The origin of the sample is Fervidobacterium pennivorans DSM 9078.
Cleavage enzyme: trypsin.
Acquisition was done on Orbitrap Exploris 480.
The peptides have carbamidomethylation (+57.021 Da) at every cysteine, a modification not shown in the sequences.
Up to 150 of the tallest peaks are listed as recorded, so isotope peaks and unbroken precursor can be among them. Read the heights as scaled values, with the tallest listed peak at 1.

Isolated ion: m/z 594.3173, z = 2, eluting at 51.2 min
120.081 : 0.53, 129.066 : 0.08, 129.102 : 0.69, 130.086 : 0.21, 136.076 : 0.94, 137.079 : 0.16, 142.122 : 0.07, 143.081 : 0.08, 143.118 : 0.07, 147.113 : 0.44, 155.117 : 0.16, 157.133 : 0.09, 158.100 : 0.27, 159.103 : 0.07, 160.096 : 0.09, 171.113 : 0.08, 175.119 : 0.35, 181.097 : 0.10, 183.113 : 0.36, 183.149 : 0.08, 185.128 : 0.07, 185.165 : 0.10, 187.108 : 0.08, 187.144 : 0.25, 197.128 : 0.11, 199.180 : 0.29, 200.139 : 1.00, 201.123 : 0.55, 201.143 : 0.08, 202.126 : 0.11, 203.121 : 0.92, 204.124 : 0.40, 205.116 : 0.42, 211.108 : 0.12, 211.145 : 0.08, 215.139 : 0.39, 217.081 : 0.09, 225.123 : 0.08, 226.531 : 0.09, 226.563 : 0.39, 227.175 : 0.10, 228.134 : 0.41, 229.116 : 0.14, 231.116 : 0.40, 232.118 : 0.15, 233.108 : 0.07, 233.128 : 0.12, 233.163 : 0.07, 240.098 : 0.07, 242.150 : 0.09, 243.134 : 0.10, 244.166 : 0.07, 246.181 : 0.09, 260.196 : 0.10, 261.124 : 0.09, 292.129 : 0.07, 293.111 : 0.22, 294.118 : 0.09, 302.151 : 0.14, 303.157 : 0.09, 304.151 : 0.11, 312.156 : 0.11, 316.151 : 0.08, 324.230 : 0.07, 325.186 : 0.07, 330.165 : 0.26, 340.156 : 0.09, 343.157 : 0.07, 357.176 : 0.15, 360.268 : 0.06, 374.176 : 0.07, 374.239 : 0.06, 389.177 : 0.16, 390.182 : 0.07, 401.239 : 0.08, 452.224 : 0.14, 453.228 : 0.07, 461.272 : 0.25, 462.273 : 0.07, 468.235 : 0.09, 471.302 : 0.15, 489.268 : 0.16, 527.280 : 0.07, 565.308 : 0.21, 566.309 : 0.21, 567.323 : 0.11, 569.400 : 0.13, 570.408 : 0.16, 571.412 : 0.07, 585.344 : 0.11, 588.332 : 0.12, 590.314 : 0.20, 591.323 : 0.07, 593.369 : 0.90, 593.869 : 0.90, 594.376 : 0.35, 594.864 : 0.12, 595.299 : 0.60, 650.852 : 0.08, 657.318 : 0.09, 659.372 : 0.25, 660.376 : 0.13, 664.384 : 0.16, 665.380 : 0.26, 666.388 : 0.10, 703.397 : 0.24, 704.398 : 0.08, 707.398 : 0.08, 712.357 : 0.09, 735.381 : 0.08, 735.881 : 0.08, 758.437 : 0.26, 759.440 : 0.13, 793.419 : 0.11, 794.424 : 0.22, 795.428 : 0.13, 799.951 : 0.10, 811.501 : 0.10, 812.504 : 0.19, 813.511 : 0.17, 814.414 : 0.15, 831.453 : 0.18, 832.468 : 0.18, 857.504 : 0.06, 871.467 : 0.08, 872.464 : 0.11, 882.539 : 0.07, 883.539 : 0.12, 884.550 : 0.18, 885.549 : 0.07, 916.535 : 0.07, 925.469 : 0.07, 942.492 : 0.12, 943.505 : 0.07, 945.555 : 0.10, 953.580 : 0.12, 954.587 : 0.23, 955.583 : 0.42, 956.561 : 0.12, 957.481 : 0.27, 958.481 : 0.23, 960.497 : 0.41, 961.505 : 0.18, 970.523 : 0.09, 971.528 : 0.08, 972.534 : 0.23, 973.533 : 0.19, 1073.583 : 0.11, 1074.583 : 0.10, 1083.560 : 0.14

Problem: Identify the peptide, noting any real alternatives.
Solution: NLEQLESNIK
Reliability: firm, 99%
Also possible: none found

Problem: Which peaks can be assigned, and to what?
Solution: a_2+ = 200.139, y_1-H2O+ = 129.102, y_1+ = 147.113, y_8+ = 960.497, b_2+ = 228.134, y_4+ = 461.272, y_6+ = 703.397, y_1-NH3+ = 130.086, y_5+ = 590.314, y_8+ iso1 = 961.505, y_7+ = 831.453, b_3+ = 357.176, b_2-NH3+ = 211.108, y_8-H2O+ = 942.492, y_9+ = 1073.583, y_2+ = 260.196, y_9+ iso1 = 1074.583, a_2+ iso1 = 201.143, y_6+ iso1 = 704.398, y_4+ iso1 = 462.273, y_3+ = 374.239
Probable second peptide in the scan: ITDVVAVGDAVK (2+), giving b_2+ = 215.139, y_2+ = 246.181, b_3+ = 330.165, y_5+ = 489.268, y_6+ = 588.332, y_7+ = 659.372, y_8+ = 758.437, y_9+ = 857.504, y_10+ = 972.534